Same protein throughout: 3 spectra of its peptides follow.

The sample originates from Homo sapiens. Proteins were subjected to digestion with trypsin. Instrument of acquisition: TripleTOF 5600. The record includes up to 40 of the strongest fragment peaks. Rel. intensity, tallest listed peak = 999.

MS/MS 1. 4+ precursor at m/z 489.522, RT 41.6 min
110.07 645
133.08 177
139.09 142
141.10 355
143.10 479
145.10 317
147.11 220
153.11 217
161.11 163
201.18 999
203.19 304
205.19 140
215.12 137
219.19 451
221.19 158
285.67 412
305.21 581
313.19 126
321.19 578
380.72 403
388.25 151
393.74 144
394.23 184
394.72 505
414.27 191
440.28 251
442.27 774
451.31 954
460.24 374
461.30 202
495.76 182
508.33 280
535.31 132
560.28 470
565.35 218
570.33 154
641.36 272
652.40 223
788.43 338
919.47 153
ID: [iTRAQ8plex]-HQAFMAELASNK[iTRAQ8plex]
ID confidence: almost certain, 99%
Peaks accounted for: {"110.07": "imm. H", "285.67": "b2++", "305.21": "intact tag", "321.19": "b3++", "394.72": "b4++", "414.27": "a1", "442.27": "b1", "451.31": "y1", "460.24": "b5++", "495.76": "b6++", "560.28": "b7++", "565.35": "y2", "570.33": "b2", "641.36": "b3", "652.40": "y3", "788.43": "b4", "919.47": "b5"}

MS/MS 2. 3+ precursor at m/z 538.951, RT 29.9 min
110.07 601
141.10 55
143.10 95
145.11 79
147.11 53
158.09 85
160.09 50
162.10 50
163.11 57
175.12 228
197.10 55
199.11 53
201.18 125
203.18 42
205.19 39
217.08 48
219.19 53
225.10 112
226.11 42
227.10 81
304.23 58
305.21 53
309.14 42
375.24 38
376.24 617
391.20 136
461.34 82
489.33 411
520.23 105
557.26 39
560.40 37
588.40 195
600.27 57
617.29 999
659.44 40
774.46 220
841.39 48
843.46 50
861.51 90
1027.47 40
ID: [iTRAQ8plex]-ALVADSHPESER
ID confidence: almost certain, 99%
Peaks accounted for: {"110.07": "imm. H", "175.12": "y1", "199.11": "internal PE-CO", "217.08": "internal ES", "227.10": "internal PE", "305.21": "intact tag", "309.14": "y5++", "376.24": "b1", "391.20": "y3", "461.34": "a2", "489.33": "b2", "520.23": "y4", "560.40": "a3", "588.40": "b3", "600.27": "y5-NH3", "617.29": "y5", "659.44": "b4", "774.46": "b5", "841.39": "y7", "861.51": "b6"}

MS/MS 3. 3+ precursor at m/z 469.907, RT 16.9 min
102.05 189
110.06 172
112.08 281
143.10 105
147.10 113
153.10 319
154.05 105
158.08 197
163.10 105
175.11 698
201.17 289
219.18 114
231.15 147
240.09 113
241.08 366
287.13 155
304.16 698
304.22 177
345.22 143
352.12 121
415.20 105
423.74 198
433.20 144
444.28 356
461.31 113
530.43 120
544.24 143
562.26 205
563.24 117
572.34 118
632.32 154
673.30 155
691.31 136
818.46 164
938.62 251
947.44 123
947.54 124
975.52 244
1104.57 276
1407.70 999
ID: [iTRAQ8plex]-RQQEEEER
ID confidence: highly likely, 95%
Peaks accounted for: {"304.16": "y2", "423.74": "b4++", "433.20": "y3", "461.31": "b1", "544.24": "y4-H2O", "562.26": "y4", "572.34": "b2-NH3", "975.52": "b5", "1104.57": "b6"}

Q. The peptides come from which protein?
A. Spectrin beta chain, non-erythrocytic 1 (SPTBN1, Q01082).